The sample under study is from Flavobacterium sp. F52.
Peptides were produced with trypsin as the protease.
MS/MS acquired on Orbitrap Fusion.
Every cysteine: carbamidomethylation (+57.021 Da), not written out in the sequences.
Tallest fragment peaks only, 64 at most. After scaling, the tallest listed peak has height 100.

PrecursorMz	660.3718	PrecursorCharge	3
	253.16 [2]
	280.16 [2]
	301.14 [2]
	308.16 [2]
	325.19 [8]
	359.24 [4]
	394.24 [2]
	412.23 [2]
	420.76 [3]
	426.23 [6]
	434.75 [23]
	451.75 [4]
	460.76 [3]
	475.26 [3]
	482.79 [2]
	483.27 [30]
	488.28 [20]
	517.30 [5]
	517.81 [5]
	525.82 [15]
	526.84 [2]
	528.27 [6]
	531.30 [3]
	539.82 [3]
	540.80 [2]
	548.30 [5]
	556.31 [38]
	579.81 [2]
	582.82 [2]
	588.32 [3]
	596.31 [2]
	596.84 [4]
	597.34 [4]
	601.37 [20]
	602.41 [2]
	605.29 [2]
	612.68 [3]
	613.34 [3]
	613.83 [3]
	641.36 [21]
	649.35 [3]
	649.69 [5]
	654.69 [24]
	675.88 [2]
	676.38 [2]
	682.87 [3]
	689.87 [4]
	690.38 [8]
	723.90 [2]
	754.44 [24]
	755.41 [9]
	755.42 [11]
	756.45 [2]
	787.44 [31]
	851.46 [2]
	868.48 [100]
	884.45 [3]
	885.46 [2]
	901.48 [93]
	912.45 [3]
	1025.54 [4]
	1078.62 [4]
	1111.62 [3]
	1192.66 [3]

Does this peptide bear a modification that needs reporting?
No, nothing to report.

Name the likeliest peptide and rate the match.
IREEILNPINWIELAR (99%)

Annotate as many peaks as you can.
868.48 -> b7; 901.48 -> y7; 556.31 -> y9 2+; 787.44 -> y6; 483.27 -> b8 2+; 654.69 -> prec-NH3 3+; 754.44 -> b6; 434.75 -> b7 2+; 641.36 -> b5; 488.28 -> y4; 601.37 -> y5; 325.19 -> LNP internal; 528.27 -> b4; 426.23 -> b7-NH3 2+; 1078.62 -> b9; 359.24 -> y3; 597.34 -> b10 2+ M+1; 689.87 -> b11 2+; 596.84 -> b10 2+; 531.30 -> b9-NH3 2+; 539.82 -> b9 2+; 1111.62 -> y9; 588.32 -> b10-NH3 2+; 1192.66 -> b10; 613.34 -> y10 2+; 851.46 -> b7-NH3; 253.16 -> b2-NH3

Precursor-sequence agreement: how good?
Referenced to the computed m/z of 660.3739, the error is -3.2 ppm.

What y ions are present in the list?
y3, y4, y5, y6, y7, y9 and y10.

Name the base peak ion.
m/z 868.48 is assigned as b7, that is, the first 7 residues (IREEILN), charge 1+.